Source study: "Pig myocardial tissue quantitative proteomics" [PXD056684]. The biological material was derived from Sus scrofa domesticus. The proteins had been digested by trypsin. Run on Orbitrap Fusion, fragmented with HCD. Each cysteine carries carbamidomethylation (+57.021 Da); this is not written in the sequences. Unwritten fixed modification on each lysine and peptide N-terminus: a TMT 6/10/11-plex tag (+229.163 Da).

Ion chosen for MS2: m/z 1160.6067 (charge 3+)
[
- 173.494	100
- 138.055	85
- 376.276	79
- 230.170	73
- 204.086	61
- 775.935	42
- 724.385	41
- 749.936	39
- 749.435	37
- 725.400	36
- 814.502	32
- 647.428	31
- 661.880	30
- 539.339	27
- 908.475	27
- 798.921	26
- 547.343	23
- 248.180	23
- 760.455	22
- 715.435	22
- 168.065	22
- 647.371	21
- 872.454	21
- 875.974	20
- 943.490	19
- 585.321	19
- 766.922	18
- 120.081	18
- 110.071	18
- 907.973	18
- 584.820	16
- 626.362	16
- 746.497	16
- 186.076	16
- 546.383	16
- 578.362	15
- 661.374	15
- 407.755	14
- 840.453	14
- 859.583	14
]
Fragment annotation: 120.08: imm. F; 230.17: cleaved tag; 376.28: y1; 539.34: y2; 661.37: b7++; 724.39: y11++; 725.40: b8++; 749.44: y4-H2O; 798.92: b9++; 872.45: b10++; 907.97: b11++; 908.48: b11++ isotope; 943.49: b12++
Match: FSKEEIEQM(+15.99)FAAFPPDVTGNLDYK
Estimated probability: 0.90
Calculated monoisotopic mass: 3478.7939 Da
Error: +1.3 ppm
Intensity explained: 36%